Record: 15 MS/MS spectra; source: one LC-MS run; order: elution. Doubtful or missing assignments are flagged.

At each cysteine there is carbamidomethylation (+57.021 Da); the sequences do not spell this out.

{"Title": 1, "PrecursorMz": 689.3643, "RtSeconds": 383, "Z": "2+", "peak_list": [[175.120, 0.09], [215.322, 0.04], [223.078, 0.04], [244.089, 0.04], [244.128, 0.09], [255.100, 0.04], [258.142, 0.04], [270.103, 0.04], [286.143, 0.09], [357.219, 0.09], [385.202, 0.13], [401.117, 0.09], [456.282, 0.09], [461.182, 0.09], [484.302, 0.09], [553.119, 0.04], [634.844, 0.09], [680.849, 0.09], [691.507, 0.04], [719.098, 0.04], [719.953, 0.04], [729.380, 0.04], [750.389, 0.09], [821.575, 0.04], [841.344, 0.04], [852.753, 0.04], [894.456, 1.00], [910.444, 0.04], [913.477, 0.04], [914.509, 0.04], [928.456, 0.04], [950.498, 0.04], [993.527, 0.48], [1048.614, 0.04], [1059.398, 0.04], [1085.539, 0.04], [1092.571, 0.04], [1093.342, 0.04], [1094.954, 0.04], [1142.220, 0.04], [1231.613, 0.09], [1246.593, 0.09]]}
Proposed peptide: IGDVVGSTGSTEKK
Confidence: probable, 90%
Marked peaks: 244.13 -> VGS internal; 258.14 -> a3; 286.14 -> b3; 385.20 -> b4; 680.85 -> prec-NH3++; 729.38 -> b8; 750.39 -> y7; 894.46 -> y9; 993.53 -> y10; 1092.57 -> y11; 1231.61 -> b13

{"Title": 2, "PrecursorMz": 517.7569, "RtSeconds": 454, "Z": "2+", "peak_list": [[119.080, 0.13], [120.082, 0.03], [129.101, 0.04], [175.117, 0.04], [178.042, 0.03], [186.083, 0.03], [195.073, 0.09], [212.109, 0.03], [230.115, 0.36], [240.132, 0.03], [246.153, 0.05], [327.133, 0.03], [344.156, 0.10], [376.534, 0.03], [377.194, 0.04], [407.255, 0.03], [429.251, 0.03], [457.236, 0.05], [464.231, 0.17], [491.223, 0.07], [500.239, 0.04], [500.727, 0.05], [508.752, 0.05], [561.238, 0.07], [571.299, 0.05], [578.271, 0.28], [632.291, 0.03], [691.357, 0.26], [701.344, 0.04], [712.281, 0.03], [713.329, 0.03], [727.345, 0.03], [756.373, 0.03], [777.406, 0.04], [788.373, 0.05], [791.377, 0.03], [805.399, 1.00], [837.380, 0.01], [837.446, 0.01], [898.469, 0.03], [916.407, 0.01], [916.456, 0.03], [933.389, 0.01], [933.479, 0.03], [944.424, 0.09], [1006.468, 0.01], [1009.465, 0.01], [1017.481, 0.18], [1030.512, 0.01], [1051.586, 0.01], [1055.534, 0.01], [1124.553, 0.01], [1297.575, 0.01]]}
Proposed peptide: TQNLNSMAR
Confidence: secure, 99%
Marked peaks: 175.12 -> y1; 230.12 -> b2; 246.15 -> y2; 327.13 -> b3-NH3; 344.16 -> b3; 377.19 -> y3; 457.24 -> b4; 464.23 -> y4; 508.75 -> prec-H2O++; 561.24 -> y5-NH3; 578.27 -> y5; 691.36 -> y6; 788.37 -> y7-NH3; 805.40 -> y7

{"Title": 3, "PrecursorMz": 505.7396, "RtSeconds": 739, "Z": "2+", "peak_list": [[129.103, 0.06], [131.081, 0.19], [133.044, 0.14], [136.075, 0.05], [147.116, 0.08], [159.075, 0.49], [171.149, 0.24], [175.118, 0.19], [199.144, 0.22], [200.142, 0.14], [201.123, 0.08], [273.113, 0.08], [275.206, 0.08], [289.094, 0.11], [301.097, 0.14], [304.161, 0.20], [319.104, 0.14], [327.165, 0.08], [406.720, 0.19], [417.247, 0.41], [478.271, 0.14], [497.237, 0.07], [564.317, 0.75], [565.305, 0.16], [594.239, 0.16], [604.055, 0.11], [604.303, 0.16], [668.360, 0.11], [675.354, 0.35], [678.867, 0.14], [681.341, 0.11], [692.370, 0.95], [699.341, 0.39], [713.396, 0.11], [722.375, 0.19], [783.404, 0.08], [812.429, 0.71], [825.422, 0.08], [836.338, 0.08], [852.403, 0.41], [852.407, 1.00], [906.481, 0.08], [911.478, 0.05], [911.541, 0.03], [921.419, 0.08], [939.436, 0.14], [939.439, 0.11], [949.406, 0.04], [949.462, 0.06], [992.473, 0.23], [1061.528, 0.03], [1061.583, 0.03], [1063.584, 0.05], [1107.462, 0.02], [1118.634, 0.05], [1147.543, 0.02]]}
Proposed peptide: ASCQFLER
Confidence: secure, 99%
Marked peaks: 131.08 -> a2; 133.04 -> Imm-C(cam); 159.08 -> b2; 175.12 -> y1; 289.09 -> CQ internal; 301.10 -> b3-H2O; 304.16 -> y2; 319.10 -> b3; 417.25 -> y3; 564.32 -> y4; 594.24 -> b5; 675.35 -> y5-NH3; 692.37 -> y5; 852.40 -> y6; 921.42 -> y7-H2O; 939.44 -> y7

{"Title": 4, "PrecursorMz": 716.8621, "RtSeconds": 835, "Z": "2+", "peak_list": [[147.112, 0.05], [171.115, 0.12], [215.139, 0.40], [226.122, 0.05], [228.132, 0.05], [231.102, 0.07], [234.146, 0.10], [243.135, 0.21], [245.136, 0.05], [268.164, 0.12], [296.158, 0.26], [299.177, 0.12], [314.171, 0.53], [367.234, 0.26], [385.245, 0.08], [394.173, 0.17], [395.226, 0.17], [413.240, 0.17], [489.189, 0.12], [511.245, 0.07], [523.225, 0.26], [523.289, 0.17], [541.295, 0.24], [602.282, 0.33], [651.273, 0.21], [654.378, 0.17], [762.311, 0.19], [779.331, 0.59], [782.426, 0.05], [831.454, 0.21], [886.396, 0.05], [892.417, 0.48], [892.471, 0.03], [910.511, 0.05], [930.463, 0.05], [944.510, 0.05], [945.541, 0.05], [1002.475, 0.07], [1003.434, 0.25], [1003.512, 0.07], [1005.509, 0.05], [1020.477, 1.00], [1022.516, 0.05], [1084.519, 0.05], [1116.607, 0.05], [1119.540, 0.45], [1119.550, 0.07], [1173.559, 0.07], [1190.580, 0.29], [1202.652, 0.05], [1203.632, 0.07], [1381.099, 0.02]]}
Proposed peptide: ELAVQIQQECSK
Confidence: secure, 99%
Marked peaks: 147.11 -> y1; 215.14 -> a2; 228.13 -> VQ internal; 234.15 -> y2; 243.14 -> b2; 296.16 -> b3-H2O; 314.17 -> b3; 385.25 -> a4; 394.17 -> y3; 395.23 -> b4-H2O; 413.24 -> b4; 523.23 -> y4; 523.29 -> b5-H2O; 541.30 -> b5; 651.27 -> y5; 654.38 -> b6; 762.31 -> y6-NH3; 779.33 -> y6; 782.43 -> b7; 892.42 -> y7; 892.47 -> b8-H2O; 910.51 -> b8; 1002.48 -> y8-H2O; 1003.43 -> y8-NH3; 1020.48 -> y8; 1022.52 -> b9-NH3; 1119.55 -> y9; 1173.56 -> y10-NH3; 1190.58 -> y10

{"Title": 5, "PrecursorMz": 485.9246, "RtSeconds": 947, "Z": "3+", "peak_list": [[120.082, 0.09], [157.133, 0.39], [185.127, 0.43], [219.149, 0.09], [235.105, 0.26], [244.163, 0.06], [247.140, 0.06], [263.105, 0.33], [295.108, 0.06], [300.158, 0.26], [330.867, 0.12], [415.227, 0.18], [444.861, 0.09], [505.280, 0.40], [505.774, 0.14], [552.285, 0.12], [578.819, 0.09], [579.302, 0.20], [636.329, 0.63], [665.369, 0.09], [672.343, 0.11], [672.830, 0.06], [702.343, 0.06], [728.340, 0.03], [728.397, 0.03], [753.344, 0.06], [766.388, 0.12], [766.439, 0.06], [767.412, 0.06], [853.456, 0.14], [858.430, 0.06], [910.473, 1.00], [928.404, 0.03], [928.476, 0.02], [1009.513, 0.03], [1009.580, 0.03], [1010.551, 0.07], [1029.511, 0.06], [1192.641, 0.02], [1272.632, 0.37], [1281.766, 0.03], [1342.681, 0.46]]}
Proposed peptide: LADFVGSTIHGNPK
Confidence: secure, 99%
Marked peaks: 120.08 -> Imm-F; 157.13 -> a2; 185.13 -> b2; 244.16 -> y2; 263.11 -> DF internal; 300.16 -> b3; 415.23 -> y4; 505.28 -> y10++; 552.29 -> y5; 578.82 -> y11++; 636.33 -> y12++; 665.37 -> y6; 672.34 -> b7-H2O; 853.46 -> y8; 910.47 -> y9; 1342.68 -> y13

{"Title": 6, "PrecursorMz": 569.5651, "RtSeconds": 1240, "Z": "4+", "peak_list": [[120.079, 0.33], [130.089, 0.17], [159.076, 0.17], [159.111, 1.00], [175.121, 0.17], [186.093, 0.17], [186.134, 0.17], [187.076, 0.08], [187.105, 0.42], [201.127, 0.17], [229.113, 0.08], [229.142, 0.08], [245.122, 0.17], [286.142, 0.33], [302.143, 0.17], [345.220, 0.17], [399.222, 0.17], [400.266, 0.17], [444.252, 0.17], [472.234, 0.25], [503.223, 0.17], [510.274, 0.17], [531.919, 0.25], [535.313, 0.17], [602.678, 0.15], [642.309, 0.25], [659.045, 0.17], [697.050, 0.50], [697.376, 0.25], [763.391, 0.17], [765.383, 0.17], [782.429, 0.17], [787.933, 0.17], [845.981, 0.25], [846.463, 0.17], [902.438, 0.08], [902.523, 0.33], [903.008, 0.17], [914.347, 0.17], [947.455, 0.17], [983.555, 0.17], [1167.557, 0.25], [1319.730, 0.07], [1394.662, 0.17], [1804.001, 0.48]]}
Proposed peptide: SVDAVIQGDHVLDGKLIDPKR
Confidence: probable, 90%
Marked peaks: 159.11 -> a2; 175.12 -> y1; 187.11 -> b2; 286.14 -> VDA internal; 399.22 -> DAVI internal; 400.27 -> y3; 472.23 -> b5; 697.05 -> y19+++; 845.98 -> y15++; 902.52 -> y16++; 1804.00 -> y16

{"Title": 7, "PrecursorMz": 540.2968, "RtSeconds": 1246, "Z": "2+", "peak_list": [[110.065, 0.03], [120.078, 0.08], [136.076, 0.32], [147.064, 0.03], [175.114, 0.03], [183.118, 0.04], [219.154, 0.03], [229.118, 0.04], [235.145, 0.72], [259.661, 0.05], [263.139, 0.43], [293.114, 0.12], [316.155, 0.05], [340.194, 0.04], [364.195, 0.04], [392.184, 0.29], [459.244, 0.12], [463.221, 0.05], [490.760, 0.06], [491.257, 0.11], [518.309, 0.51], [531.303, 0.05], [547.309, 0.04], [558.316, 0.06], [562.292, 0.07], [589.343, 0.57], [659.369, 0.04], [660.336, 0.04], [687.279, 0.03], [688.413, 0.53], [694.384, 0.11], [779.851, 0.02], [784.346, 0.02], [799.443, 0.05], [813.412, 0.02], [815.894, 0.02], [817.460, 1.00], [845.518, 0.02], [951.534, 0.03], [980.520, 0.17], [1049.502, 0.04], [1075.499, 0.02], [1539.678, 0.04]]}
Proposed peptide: VYEVAPVFR
Confidence: secure, 99%
Marked peaks: 120.08 -> Imm-F; 136.08 -> Imm-Y; 229.12 -> EV internal; 235.15 -> a2; 259.66 -> y4++; 263.14 -> b2; 293.11 -> YE internal; 392.18 -> b3; 463.22 -> YEVA internal; 490.76 -> y8++; 491.26 -> b4; 518.31 -> y4; 531.30 -> prec-H2O++; 562.29 -> b5; 589.34 -> y5; 688.41 -> y6; 799.44 -> y7-H2O; 817.46 -> y7; 980.52 -> y8

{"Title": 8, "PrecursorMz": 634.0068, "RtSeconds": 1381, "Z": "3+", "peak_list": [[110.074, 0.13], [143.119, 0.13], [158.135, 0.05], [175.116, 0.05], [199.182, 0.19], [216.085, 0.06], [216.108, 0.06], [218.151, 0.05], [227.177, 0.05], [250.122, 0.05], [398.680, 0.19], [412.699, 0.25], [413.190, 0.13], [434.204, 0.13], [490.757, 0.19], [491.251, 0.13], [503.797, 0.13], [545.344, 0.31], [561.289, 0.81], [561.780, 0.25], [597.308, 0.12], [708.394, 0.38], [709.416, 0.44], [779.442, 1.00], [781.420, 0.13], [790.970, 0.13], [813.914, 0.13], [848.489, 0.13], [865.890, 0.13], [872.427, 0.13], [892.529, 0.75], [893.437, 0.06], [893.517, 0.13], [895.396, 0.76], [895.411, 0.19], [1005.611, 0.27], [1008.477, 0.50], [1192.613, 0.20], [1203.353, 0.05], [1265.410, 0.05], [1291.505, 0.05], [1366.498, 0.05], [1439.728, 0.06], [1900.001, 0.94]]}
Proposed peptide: DGQTREHALLAYTLGVR
Confidence: probable, 90%
Marked peaks: 110.07 -> Imm-H; 175.12 -> y1; 199.18 -> LL-CO internal; 227.18 -> LL internal; 545.34 -> y5; 561.29 -> b10++; 708.39 -> y6; 779.44 -> y7; 813.91 -> b15++; 892.53 -> y8; 895.40 -> b8; 1005.61 -> y9; 1008.48 -> b9; 1192.61 -> b11; 1900.00 -> prec

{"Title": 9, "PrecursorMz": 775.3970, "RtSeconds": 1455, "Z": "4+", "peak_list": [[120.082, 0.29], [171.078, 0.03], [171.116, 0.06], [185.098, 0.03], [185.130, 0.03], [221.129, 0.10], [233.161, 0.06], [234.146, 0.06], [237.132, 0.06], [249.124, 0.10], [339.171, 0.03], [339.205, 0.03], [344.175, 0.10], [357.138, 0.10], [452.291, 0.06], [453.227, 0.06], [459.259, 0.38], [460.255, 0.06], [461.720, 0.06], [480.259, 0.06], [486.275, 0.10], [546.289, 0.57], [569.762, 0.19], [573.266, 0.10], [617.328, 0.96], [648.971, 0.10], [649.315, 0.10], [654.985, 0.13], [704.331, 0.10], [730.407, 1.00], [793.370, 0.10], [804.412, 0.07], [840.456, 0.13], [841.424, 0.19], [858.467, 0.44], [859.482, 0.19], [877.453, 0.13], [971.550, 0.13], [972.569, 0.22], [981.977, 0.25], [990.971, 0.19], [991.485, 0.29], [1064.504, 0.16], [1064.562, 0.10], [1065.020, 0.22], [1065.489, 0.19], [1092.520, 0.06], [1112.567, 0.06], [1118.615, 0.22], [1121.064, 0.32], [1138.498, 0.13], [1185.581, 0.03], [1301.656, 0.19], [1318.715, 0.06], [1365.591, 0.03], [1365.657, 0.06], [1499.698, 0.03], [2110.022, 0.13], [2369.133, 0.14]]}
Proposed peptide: HKDVSPEETDINKIGDTTFLQIASPNTK
Confidence: probable, 90%
Marked peaks: 120.08 -> Imm-F; 221.13 -> y4-H2O++; 249.12 -> TF internal; 459.26 -> y4; 461.72 -> b8++; 480.26 -> b4; 486.28 -> y9++; 546.29 -> y5; 569.76 -> b10++; 617.33 -> y6; 730.41 -> y7; 793.37 -> b7; 840.46 -> y8-H2O; 858.47 -> y8; 971.55 -> y9; 981.98 -> b18-H2O++; 990.97 -> b18++; 1064.50 -> b19++; 1118.62 -> y10; 1121.06 -> b20++; 1138.50 -> b10; 1301.66 -> y24-NH3++; 2110.02 -> b19-H2O; 2369.13 -> b21

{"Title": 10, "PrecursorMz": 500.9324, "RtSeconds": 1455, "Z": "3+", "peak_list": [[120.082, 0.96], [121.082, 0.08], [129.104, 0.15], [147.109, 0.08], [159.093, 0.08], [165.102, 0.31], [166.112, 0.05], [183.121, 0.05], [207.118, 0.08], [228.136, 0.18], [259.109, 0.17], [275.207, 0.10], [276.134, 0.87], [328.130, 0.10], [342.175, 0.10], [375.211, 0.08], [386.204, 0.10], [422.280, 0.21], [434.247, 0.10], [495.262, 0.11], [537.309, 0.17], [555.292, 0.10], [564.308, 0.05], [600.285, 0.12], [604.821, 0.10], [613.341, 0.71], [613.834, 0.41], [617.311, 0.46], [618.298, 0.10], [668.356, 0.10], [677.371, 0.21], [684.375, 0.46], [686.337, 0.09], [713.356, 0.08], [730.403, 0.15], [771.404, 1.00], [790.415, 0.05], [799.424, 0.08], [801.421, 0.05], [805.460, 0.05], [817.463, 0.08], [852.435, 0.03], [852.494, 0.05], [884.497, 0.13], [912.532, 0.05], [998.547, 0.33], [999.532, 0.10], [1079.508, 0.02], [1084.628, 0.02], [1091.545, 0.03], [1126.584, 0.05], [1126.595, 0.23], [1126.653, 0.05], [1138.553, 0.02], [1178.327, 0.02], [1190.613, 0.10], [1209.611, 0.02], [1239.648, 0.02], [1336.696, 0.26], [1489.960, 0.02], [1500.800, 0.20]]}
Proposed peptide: FQVQNLSFDFKK
Confidence: secure, 99%
Marked peaks: 120.08 -> Imm-F; 129.10 -> y1-H2O; 228.14 -> QV internal; 259.11 -> b2-NH3; 275.21 -> y2; 276.13 -> b2; 375.21 -> b3; 386.20 -> y6++; 422.28 -> y3; 434.25 -> y7-NH3++; 495.26 -> prec-NH3+++; 537.31 -> y4; 555.29 -> y9-NH3++; 600.29 -> b5-NH3; 604.82 -> y10-NH3++; 613.34 -> y10++; 617.31 -> b5; 668.36 -> y11-H2O++; 677.37 -> y11++; 684.38 -> y5; 713.36 -> b6-NH3; 730.40 -> b6; 771.40 -> y6; 799.42 -> b7-H2O; 884.50 -> y7; 998.55 -> y8; 1079.51 -> b9; 1126.58 -> y9; 1336.70 -> y11-NH3; 1500.80 -> prec

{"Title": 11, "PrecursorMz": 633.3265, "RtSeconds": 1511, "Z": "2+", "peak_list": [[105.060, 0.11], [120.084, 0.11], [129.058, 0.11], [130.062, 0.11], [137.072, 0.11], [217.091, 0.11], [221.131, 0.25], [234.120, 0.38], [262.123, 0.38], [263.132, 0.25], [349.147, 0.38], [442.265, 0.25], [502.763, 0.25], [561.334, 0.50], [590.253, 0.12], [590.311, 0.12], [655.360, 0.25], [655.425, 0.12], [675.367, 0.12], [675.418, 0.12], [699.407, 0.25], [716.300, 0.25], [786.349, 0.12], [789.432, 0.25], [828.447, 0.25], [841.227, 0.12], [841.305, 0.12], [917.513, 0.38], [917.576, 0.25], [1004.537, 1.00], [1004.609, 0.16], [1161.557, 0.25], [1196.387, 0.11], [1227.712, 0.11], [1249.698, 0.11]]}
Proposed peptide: NFSGADLSSLVR
Confidence: probable, 90%
Marked peaks: 234.12 -> a2; 262.12 -> b2; 349.15 -> b3; 502.76 -> y10++; 561.33 -> y5; 789.43 -> y7; 917.51 -> y9; 1004.54 -> y10

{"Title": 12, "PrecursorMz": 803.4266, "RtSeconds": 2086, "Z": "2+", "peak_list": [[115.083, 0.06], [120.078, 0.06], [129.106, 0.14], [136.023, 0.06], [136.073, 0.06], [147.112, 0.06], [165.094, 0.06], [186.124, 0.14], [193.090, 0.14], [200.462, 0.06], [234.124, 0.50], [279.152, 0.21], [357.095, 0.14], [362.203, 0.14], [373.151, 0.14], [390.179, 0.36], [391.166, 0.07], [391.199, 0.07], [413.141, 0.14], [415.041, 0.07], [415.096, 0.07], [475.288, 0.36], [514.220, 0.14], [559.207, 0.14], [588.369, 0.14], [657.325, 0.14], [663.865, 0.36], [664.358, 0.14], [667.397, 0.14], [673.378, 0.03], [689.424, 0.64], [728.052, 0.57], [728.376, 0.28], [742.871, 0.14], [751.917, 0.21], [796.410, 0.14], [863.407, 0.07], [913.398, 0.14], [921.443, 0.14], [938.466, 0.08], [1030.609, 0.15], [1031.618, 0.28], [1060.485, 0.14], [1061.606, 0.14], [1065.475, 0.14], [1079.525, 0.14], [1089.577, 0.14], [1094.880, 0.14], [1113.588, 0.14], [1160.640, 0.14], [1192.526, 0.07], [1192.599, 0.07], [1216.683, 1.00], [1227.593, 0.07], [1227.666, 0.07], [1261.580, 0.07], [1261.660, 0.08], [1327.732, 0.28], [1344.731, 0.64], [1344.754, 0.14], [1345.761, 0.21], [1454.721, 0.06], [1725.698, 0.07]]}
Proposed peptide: NFQGEDIITLISGAK
Confidence: secure, 99%
Marked peaks: 120.08 -> Imm-F; 147.11 -> y1; 234.12 -> a2; 362.20 -> y4; 373.15 -> b3-NH3; 390.18 -> b3; 475.29 -> y5; 559.21 -> b5-NH3; 588.37 -> y6; 663.87 -> y13-H2O++; 664.36 -> y13-NH3++; 689.42 -> y7; 1030.61 -> y10; 1216.68 -> y12; 1327.73 -> y13-NH3; 1344.73 -> y13

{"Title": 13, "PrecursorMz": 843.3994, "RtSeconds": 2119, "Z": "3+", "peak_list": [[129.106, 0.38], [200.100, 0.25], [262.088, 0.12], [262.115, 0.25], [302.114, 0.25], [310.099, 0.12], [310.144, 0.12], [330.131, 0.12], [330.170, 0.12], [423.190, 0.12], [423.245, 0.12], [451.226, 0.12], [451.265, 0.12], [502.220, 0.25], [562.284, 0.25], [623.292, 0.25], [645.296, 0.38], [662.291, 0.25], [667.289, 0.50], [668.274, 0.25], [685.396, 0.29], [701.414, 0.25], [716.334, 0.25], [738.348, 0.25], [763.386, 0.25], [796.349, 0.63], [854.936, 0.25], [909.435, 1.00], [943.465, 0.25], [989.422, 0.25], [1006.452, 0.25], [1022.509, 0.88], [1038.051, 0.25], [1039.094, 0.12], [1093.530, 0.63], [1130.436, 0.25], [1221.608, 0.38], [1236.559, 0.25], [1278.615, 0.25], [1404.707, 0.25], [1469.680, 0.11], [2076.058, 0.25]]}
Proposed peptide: NFVNSEVDTTEAQAILEESFER
Confidence: probable, 90%
Marked peaks: 262.12 -> b2; 451.23 -> y3; 796.35 -> y6; 909.44 -> y7; 989.42 -> b9-NH3; 1006.45 -> b9; 1022.51 -> y8; 1221.61 -> y10; 1236.56 -> b11

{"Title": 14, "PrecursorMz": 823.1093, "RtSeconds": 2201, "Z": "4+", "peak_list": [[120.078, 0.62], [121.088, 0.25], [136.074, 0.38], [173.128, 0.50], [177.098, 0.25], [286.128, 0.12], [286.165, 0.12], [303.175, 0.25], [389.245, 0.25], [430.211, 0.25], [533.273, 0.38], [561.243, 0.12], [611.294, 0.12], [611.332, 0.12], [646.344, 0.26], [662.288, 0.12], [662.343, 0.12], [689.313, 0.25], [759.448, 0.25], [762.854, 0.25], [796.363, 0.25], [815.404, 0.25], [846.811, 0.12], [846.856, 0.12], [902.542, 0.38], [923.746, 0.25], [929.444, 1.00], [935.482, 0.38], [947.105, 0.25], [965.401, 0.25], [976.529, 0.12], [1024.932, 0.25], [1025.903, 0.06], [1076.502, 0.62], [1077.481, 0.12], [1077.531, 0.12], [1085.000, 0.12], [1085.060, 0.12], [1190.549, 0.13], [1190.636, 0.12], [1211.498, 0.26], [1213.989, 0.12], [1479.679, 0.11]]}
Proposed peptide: YGTAEAPVDHGDFGDMFQQFFGGFGGGGHQR
Confidence: uncertain, 60%
Not ruled out: another sequence or form, uncertain, 40%
Marked peaks: 120.08 -> Imm-F; 136.07 -> Imm-Y; 303.18 -> y2; 611.29 -> y6; 815.40 -> y8; 929.44 -> y10; 1024.93 -> b19-H2O++; 1076.50 -> y11; 1479.68 -> y14

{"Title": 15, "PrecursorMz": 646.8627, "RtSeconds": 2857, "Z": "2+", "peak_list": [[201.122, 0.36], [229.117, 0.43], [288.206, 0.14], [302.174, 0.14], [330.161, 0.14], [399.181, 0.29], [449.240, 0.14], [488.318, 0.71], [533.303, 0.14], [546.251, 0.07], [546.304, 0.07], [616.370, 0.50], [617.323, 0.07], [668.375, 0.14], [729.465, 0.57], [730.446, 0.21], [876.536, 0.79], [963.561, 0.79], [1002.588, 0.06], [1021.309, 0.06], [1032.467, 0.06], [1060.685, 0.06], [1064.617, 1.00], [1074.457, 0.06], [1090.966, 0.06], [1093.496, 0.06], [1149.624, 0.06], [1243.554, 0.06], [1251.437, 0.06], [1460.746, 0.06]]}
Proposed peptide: DITSFIQSLLR
Confidence: secure, 99%
Marked peaks: 201.12 -> a2; 229.12 -> b2; 288.21 -> y2; 302.17 -> a3; 330.16 -> b3; 399.18 -> b4-H2O; 449.24 -> ITSF internal; 488.32 -> y4; 546.25 -> b5-H2O; 616.37 -> y5; 729.47 -> y6; 876.54 -> y7; 963.56 -> y8; 1064.62 -> y9

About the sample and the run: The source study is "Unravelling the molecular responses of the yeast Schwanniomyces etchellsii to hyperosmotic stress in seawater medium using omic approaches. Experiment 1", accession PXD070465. Digested with trypsin. Mass spectrometer used: TripleTOF 6600+.